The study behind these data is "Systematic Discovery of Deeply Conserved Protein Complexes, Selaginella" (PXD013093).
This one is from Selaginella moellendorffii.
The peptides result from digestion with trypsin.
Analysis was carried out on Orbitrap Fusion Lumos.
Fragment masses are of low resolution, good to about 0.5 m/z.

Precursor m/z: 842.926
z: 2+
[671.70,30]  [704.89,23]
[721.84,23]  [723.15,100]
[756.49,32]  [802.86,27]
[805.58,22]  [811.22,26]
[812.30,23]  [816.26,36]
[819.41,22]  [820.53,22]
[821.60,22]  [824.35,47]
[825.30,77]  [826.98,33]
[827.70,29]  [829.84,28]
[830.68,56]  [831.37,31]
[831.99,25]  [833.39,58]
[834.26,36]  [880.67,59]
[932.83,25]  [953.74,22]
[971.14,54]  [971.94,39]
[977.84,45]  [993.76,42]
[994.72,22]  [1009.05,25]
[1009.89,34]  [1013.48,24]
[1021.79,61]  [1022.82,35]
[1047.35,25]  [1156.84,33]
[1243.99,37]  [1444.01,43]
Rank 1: IQEASYIFQELSEK [90%]
Modifications: none; Theoretical neutral mass: 1683.8356 Da; Intensity explained: 18%; Neutral mass: 1683.837 Da; Stretches of unproven order: I1-Q2, E3-A4, F8-K14
Ions assigned: 805.58 b7+, 880.67 y7+, 993.76 y8+, 994.72 y8+ isotope, 1156.84 y9+, 1243.99 y10+, 1444.01 y12+